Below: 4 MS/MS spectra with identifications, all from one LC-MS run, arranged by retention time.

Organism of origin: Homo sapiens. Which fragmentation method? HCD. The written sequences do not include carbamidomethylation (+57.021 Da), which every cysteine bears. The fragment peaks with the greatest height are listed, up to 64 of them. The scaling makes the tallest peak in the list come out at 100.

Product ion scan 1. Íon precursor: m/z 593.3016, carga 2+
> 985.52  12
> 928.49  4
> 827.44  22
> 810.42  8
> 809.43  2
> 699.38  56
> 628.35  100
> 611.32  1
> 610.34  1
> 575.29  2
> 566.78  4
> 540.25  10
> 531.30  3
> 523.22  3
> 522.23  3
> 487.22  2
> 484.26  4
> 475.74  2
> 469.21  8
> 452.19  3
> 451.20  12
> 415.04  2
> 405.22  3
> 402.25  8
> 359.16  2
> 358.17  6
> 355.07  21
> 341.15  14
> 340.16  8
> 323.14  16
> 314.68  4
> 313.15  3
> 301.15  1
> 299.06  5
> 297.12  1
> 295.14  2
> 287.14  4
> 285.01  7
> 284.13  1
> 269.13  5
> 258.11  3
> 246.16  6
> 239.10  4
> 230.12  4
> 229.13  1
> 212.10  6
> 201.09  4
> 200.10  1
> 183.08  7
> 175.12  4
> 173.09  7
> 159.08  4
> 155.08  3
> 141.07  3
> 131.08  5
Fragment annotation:
- y1 +R, 175.12
- y2 +A, 246.16
- y4 +GV, 402.25
- y5 +E, 531.30
- y6 +P, 628.35
- y6(2+), 314.68
- y7 +A, 699.38
- y8 +Q, 827.44
- y9 +T, 928.49
- y10 +G, 985.52
- b2 +EA, 201.09
- b3 +G, 258.11
- b4 +T, 359.16
- b5 +Q, 487.22
- y2-17, 229.13
- y6-18, 610.34
- y6-17, 611.32
- y8-18, 809.43
- y8-17, 810.42
- y8-18(2+), 405.22
- y10-18(2+), 484.26
- b2-18, 183.08
- b4-18, 341.15
- b5-18, 469.21
- b6-18, 540.25
- a2, 173.09
- a3, 230.12
- internal GT-28, 131.08
- internal GT-18, 141.07
- internal GT, 159.08
- internal QA, 200.10
- internal GTQ-18, 269.13
- internal PEG, 284.13
- internal GTQ, 287.14
- internal TQA, 301.15
- internal AGTQ, 358.17
Proposed peptide: EAGTQAPEGVAR
Estimated confidence: confident, 99%
Elemental formula: C48H80N16O19 | Theoretical neutral mass: 1184.5786 Da | Explained intensity: 76% | From protein: CDK5 regulatory subunit-associated protein 3 (CDK5RAP3, Q96JB5) | Precursor neutral mass: 1184.589 Da

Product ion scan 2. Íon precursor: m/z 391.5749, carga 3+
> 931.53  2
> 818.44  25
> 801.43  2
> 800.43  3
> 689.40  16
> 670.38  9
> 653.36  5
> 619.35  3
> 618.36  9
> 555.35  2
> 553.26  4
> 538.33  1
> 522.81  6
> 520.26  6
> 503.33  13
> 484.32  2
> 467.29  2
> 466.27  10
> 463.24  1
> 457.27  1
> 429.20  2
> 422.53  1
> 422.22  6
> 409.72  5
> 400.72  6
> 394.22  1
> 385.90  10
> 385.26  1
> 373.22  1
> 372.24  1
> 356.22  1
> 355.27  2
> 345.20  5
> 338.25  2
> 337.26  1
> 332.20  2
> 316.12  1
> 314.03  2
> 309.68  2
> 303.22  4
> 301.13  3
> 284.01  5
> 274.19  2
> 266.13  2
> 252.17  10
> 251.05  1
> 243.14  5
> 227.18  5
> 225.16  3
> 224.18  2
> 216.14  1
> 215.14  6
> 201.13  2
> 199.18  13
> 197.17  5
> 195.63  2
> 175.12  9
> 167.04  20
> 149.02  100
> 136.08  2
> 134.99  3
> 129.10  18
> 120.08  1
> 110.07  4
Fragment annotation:
- y1 +R, 175.12
- y2 +K, 303.22
- y3(2+) +S, 195.63
- y4 +I, 503.33
- y4(2+), 252.17
- y5 +D, 618.36
- y5(2+), 309.68
- y6 +A, 689.40
- y6(2+), 345.20
- y7 +E, 818.44
- y7(2+), 409.72
- y8 +I, 931.53
- y8(2+), 466.27
- y9(2+) +L, 522.81
- b3 +KLI, 355.27
- b4 +E, 484.32
- b5 +A, 555.35
- b6 +D, 670.38
- y3-18, 372.24
- y3-17, 373.22
- y7-18, 800.43
- y7-18(2+), 400.72
- y8-18(2+), 457.27
- b2-18, 224.18
- b2-17, 225.16
- b3-18, 337.26
- b3-17, 338.25
- b4-17, 467.29
- b5-17, 538.33
- b6-17, 653.36
- parent-17(3+), 385.90
- internal LI-28, 199.18
- internal IS, 201.13
- internal IE-28, 215.14
- internal SK, 216.14
- internal LI, 227.18
- internal IE, 243.14
- internal EAD, 316.12
- internal LIE, 356.22
- internal IEAD, 429.20
Proposed peptide: KLIEADISKR
Estimated confidence: confident, 99%
Elemental formula: C51H93N15O16 | Theoretical neutral mass: 1171.6925 Da | Explained intensity: 51% | From protein: CDK5 regulatory subunit-associated protein 3 (CDK5RAP3, Q96JB5) | Precursor neutral mass: 1171.703 Da

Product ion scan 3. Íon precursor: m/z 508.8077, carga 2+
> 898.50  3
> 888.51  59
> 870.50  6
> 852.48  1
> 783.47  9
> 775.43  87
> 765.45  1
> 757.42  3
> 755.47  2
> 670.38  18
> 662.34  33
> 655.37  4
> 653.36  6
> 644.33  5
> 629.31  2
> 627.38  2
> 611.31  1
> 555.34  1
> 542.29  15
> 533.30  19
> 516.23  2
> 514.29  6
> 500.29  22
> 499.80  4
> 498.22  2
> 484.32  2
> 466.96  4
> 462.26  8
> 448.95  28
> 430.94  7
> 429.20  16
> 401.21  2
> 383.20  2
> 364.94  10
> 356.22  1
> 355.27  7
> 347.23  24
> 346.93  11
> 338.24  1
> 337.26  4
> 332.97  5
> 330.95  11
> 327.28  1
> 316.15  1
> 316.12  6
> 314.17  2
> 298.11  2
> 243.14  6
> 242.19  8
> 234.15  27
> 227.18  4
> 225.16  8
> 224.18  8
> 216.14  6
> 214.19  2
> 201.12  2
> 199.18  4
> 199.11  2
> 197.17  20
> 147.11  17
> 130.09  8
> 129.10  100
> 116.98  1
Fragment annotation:
- y1 +K, 147.11
- y2 +S, 234.15
- y3 +I, 347.23
- y4 +D, 462.26
- y5 +A, 533.30
- y6 +E, 662.34
- y7 +I, 775.43
- y8 +L, 888.51
- b2 +KL, 242.19
- b3 +I, 355.27
- b4 +E, 484.32
- b6 +AD, 670.38
- b7 +I, 783.47
- b8 +S, 870.50
- y1-18, 129.10
- y1-17, 130.09
- y2-18, 216.14
- y6-18, 644.33
- y7-18, 757.42
- b2-18, 224.18
- b2-17, 225.16
- b3-18, 337.26
- b3-17, 338.24
- b6-17, 653.36
- b7-18, 765.45
- a2, 214.19
- a3, 327.28
- a7, 755.47
- parent-18(2+), 499.80
- parent-17(2+), 500.29
- internal LI-28, 199.18
- internal IS, 201.12
- internal LI, 227.18
- internal IE, 243.14
- internal EAD-18, 298.11
- internal IEA, 314.17
- internal EAD, 316.12
- internal DIS, 316.15
- internal LIE, 356.22
- internal IEAD, 429.20
Proposed peptide: KLIEADISK
Estimated confidence: confident, 99%
Elemental formula: C45H81N11O15 | Theoretical neutral mass: 1015.5914 Da | Explained intensity: 80% | From protein: CDK5 regulatory subunit-associated protein 3 (CDK5RAP3, Q96JB5) | Precursor neutral mass: 1015.601 Da

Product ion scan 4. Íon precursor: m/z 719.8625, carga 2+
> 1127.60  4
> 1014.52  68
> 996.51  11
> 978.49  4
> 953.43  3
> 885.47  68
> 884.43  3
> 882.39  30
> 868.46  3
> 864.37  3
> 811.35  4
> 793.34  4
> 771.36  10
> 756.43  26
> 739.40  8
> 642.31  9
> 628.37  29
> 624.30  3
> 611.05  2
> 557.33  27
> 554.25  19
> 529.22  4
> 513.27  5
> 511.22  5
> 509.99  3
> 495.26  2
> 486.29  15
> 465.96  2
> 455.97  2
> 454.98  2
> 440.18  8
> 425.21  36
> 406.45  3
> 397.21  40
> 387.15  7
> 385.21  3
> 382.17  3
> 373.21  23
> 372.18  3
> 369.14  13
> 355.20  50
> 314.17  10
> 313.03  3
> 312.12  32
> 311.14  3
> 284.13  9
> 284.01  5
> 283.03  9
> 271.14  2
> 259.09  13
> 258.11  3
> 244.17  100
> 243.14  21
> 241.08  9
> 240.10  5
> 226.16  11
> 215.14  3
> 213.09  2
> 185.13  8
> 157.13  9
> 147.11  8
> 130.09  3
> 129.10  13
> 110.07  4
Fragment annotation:
- y1 +K, 147.11
- y2 +P, 244.17
- y3 +E, 373.21
- y4 +L, 486.29
- y5 +A, 557.33
- y6 +A, 628.37
- y7 +Q, 756.43
- y8 +E, 885.47
- y9 +E, 1014.52
- y10 +L, 1127.60
- b2 +(pyro)-QE, 241.08
- b3 +A, 312.12
- b4 +L, 425.21
- b5 +E, 554.25
- b7 +EQ, 811.35
- b8 +A, 882.39
- b9 +A, 953.43
- y1-18, 129.10
- y1-17, 130.09
- y2-18, 226.16
- y3-18, 355.20
- y7-17, 739.40
- y9-18, 996.51
- b7-18, 793.34
- a2, 213.09
- a3, 284.13
- a4, 397.21
- internal AL-28, 157.13
- internal AL, 185.13
- internal LE-28, 215.14
- internal EQ-18, 240.10
- internal LE, 243.14
- internal EQ, 258.11
- internal EE, 259.09
- internal QAA, 271.14
- internal EAL, 314.17
- internal EEQ-18, 369.14
- internal LEE, 372.18
- internal AALE, 385.21
- internal EEQ, 387.15
Proposed peptide: (pyro)-QEALEEQAALEPK
Estimated confidence: confident, 99%
Elemental formula: C62H99N15O24 | Theoretical neutral mass: 1437.6987 Da | Explained intensity: 88% | From protein: CDK5 regulatory subunit-associated protein 3 (CDK5RAP3, Q96JB5) | Precursor neutral mass: 1437.710 Da